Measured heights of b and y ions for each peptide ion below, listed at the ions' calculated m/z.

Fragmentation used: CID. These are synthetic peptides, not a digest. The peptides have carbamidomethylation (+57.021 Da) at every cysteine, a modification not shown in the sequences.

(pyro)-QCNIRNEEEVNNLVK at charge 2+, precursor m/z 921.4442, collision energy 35
mz[272.070]=1.0 = b2
mz[359.265]=5.0 = y3
mz[386.113]=9.0 = b3
mz[473.308]=6.0 = y4
mz[499.197]=7.0 = b4
mz[514.217]=2.0 = b8^2+
mz[537.277]=1.0 = y9^2+
mz[578.738]=11.0 = b9^2+
mz[587.351]=11.0 = y5
mz[594.299]=3.0 = y10^2+
mz[628.272]=6.0 = b10^2+
mz[655.298]=12.0 = b5
mz[672.349]=4.0 = y11^2+
mz[685.294]=11.0 = b11^2+
mz[686.420]=13.0 = y6
mz[728.891]=5.0 = y12^2+
mz[769.341]=8.0 = b6
mz[785.913]=3.0 = y13^2+
mz[798.857]=100.0 = b13^2+
mz[815.462]=14.0 = y7
mz[848.391]=1.0 = b14^2+
mz[898.384]=23.0 = b7
mz[944.505]=8.0 = y8
mz[1027.426]=25.0 = b8
mz[1073.547]=3.0 = y9
mz[1156.469]=33.0 = b9
mz[1187.590]=14.0 = y10
mz[1255.537]=22.0 = b10
mz[1343.691]=2.0 = y11
mz[1369.580]=8.0 = b11
mz[1456.775]=2.0 = y12
mz[1483.623]=5.0 = b12
mz[1570.818]=3.0 = y13
mz[1596.707]=4.0 = b13
mz[1695.776]=4.0 = b14

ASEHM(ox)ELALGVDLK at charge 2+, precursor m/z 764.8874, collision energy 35
mz[260.197]=45.0 = y2
mz[375.224]=35.0 = y3
mz[407.674]=10.0 = b7^2+
mz[425.178]=20.0 = b4
mz[474.292]=10.0 = y4
mz[479.284]=5.0 = y9^2+
mz[499.734]=10.0 = b9^2+
mz[531.314]=70.0 = y5
mz[552.802]=5.0 = y10^2+
mz[572.213]=20.0 = b5
mz[577.779]=5.0 = b11^2+
mz[621.332]=100.0 = y11^2+
mz[635.293]=20.0 = b12^2+
mz[644.398]=65.0 = y6
mz[685.853]=15.0 = y12^2+
mz[691.835]=10.0 = b13^2+
mz[701.256]=35.0 = b6
mz[715.435]=70.0 = y7
mz[729.369]=20.0 = y13^2+
mz[814.340]=40.0 = b7
mz[828.519]=35.0 = y8
mz[885.377]=55.0 = b8
mz[957.562]=55.0 = y9
mz[998.461]=65.0 = b9
mz[1055.483]=20.0 = b10
mz[1104.597]=50.0 = y10
mz[1154.551]=35.0 = b11
mz[1241.656]=10.0 = y11
mz[1269.578]=85.0 = b12
mz[1382.662]=10.0 = b13

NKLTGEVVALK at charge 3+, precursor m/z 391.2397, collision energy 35
mz[147.113]=10.0 = y1
mz[215.655]=69.0 = y4^2+
mz[229.142]=21.0 = b4^2+
mz[243.145]=9.0 = b2
mz[257.653]=7.0 = b5^2+
mz[260.197]=12.0 = y2
mz[265.189]=32.0 = y5^2+
mz[322.174]=23.0 = b6^2+
mz[329.710]=7.0 = y6^2+
mz[331.234]=59.0 = y3
mz[356.229]=28.0 = b3
mz[358.221]=23.0 = y7^2+
mz[371.708]=100.0 = b7^2+
mz[408.745]=23.0 = y8^2+
mz[421.243]=48.0 = b8^2+
mz[430.302]=97.0 = y4
mz[456.761]=16.0 = b9^2+
mz[457.277]=20.0 = b4
mz[465.287]=79.0 = y9^2+
mz[513.303]=8.0 = b10^2+
mz[514.298]=17.0 = b5
mz[529.371]=96.0 = y5
mz[643.341]=29.0 = b6
mz[658.413]=3.0 = y6
mz[715.435]=6.0 = y7
mz[742.409]=14.0 = b7

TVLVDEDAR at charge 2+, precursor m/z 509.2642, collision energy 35
mz[201.123]=27.0 = b2
mz[246.156]=6.0 = y2
mz[314.207]=18.0 = b3
mz[361.183]=2.0 = y3
mz[409.206]=23.0 = y7^2+
mz[413.276]=14.0 = b4
mz[458.740]=1.0 = y8^2+
mz[490.226]=5.0 = y4
mz[528.303]=3.0 = b5
mz[605.253]=34.0 = y5
mz[704.321]=34.0 = y6
mz[772.372]=7.0 = b7
mz[817.405]=100.0 = y7